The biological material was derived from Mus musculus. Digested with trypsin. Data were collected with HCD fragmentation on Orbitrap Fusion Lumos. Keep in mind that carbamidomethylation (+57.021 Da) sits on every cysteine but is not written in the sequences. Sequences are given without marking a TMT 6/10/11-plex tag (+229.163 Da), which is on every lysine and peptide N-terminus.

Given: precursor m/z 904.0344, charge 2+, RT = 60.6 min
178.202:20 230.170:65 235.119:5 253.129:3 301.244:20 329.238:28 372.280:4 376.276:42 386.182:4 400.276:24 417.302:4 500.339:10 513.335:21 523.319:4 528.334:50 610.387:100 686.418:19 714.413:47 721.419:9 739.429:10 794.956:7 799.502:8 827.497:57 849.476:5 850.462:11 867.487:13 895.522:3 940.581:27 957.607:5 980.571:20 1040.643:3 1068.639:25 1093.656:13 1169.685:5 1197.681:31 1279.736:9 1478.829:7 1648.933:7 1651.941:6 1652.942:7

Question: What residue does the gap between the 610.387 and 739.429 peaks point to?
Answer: Peak-to-peak difference 129.042; matches glutamate (E), residue mass 129.043.

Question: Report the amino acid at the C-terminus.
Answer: K (lysine).

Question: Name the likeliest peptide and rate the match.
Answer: VAQWLIQEPHK
Confidence: secure, 99%
Lower-ranked matches: nothing close

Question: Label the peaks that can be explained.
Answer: whole tag = 230.170, int(PH) = 235.119, a1 = 301.244, b1 = 329.238, a2 = 372.280, y1 = 376.276, int(AQW) = 386.182, b2 = 400.276, a3 = 500.339, y2 = 513.335, b3 = 528.334, y3 = 610.387, a4 = 686.418, b4 = 714.413, y4-18 = 721.419, y4 = 739.429, a5 = 799.502, b5 = 827.497, y5-18 = 849.476, y5-17 = 850.462, y5 = 867.487, parent-17^2 = 895.522, b6 = 940.581, y6 = 980.571, a7 = 1040.643, b7 = 1068.639, y7 = 1093.656, a8 = 1169.685, b8 = 1197.681, y8 = 1279.736, y10 = 1478.829

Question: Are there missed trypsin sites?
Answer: There are none.

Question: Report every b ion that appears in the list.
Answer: b1, b2, b3, b4, b5, b6, b7 and b8.

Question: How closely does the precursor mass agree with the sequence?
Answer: -0.9 ppm, based on a calculated m/z of 904.0352.

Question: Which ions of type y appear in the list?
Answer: y1, y2, y3, y4, y5, y6, y7, y8 and y10.